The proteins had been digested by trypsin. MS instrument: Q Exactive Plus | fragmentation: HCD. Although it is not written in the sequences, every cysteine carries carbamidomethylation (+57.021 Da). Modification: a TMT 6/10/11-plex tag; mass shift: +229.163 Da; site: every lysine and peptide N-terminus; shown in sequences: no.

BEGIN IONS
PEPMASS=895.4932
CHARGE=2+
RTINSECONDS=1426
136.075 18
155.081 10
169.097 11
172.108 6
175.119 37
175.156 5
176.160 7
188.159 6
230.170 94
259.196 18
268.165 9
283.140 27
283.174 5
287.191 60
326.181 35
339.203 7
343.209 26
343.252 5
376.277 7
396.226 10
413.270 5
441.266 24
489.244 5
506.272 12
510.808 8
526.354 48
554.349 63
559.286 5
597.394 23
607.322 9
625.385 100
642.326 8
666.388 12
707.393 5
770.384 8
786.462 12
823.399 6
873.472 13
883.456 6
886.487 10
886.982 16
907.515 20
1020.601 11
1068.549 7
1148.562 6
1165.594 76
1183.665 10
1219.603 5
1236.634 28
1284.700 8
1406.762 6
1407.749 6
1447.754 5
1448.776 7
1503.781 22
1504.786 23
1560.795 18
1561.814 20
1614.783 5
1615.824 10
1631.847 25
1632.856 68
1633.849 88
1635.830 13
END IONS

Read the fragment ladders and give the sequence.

The precursor m/z of 895.4932 at charge 2+ translates to a neutral mass of 1788.972 Da.

The y ions, taken from the C-terminus, build up from water plus a proton (19.018):
y1 175.119: +156.101 = R
y3 343.209: +168.090 = maybe A + P; order not shown
y4 506.272: +163.063 = Y
y5 607.322: +101.050 = T
y6 770.384: +163.062 = Y
y7 883.456: +113.072 = L/I
y9 1068.549: +185.093 = maybe A + N, or G + Q; order not shown
y10 1165.594: +97.045 = P
y11 1236.634: +71.040 = A
y 1503.781: +267.147 = residues left unassigned
How far from the last y ion to MH+? 286.20 = G with the terminal +229.16

With a proton (1.007) as the starting point, the b ladder from the N-terminus reads:
b1 287.191: +286.184 = G with the terminal +229.16
b3 441.266: +154.075 = maybe G + P; order not shown
b4 554.349: +113.083 = L/I
b5 625.385: +71.036 = A
b 907.515: +282.130 = residues left unassigned
b 1020.601: +113.086 = L/I
b 1183.665: +163.064 = Y
b 1284.700: +101.035 = T
b 1447.754: +163.054 = Y
Last b ion to whole peptide (MH+, less water): 324.21 = residues left unassigned

What the steps support is G[154.075]LAP[185.093]LYTY[168.090]R; they leave the rest open. Any L could be I.

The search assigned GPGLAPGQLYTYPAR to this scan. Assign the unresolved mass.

154.075 Da is PG, whose residues add up to 154.074.
185.093 Da is GQ, whose residues add up to 185.080.
168.090 Da is PA, whose residues add up to 168.090.
Total: 1788.973 Da calculated, 1788.972 Da from the precursor.

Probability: 99%
What each peak is: 175.119 (y(1)), 343.209 (y(3)), 506.272 (y(4)), 607.322 (y(5)), 770.384 (y(6)), 883.456 (y(7)), 1068.549 (y(9)), 1165.594 (y(10)), 1236.634 (y(11)), 1406.762 (y(13)), 1503.781 (y(14)), 287.191 (b(1)), 441.266 (b(3)), 554.349 (b(4)), 625.385 (b(5)), 907.515 (b(8)), 1020.601 (b(9)), 1183.665 (b(10)), 1284.700 (b(11)), 1447.754 (b(12)), 326.181 (y(3)-NH3), 489.244 (y(4)-NH3), 1148.562 (y(10)-NH3), 1219.603 (y(11)-NH3), 259.196 (a(1)), 413.270 (a(3)), 526.354 (a(4)), 597.394 (a(5)), 886.487 (parent-H2O²⁺), 886.982 (parent-NH3²⁺), 155.081 (int(PG)), 169.097 (int(AP)), 268.165 (int(PGL)), 283.140 (int(PGQ)), 339.203 (int(PGLA)), 396.226 (int(PGQL)), 559.286 (int(PGQLY)), 136.075 (imm Y), 230.170 (tag ion), 1504.786 (y(14) isotope)